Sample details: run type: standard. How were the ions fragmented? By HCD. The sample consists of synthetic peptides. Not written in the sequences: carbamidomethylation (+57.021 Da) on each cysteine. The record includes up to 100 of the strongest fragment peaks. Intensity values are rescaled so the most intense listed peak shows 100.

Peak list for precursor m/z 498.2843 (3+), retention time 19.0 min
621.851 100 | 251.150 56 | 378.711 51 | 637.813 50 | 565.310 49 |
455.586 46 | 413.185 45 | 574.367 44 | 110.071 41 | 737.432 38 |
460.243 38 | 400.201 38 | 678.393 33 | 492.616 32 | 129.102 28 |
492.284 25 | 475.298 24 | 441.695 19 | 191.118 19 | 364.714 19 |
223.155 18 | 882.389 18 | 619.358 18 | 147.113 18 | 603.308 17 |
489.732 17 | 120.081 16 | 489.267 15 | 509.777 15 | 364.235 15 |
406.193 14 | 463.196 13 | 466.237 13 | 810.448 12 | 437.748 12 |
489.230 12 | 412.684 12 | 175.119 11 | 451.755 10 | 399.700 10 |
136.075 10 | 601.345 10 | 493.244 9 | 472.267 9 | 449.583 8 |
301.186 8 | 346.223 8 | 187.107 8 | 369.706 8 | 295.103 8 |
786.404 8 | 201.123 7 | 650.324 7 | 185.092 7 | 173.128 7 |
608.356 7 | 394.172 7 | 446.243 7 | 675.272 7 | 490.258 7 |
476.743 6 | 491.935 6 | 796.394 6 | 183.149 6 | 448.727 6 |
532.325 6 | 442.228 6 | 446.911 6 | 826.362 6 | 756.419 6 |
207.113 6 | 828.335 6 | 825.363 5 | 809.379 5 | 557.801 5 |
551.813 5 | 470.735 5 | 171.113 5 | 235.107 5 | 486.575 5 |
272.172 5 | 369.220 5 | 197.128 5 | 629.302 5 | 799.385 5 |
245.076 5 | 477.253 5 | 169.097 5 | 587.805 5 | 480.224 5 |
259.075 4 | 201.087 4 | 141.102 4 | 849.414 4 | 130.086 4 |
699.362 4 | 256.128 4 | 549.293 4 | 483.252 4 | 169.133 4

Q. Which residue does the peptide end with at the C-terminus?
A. Lysine (K).

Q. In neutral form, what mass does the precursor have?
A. Subtract 1.00728 from the m/z and multiply the result by 3: 1491.831 Da.

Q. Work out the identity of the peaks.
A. 621.851 y11++; 251.150 b2; 378.711 b7++; 565.310 y10++; 574.367 y5; 110.071 immonium H; 737.432 y6; 460.243 b8++; 400.201 internal-HYV; 678.393 y12++; 492.616 p-H2O+++ 13C; 129.102 y1-H2O; 492.284 p-H2O+++; 475.298 y4; 223.155 a2; 619.358 b6; 147.113 y1; 509.777 b9++; 364.235 b3; 437.748 y7++; 136.075 immonium Y; 601.345 b6-H2O; 346.223 b3-H2O; 369.706 b7-H2O++; 532.325 b5; 756.419 b7; 171.113 internal-VA; 369.220 y6++; 169.097 internal-PA; 141.102 internal-PA-CO; 130.086 y1-NH3; 256.128 internal-PAS

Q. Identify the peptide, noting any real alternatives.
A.
  HLLPASHYVATRK - secure, 99%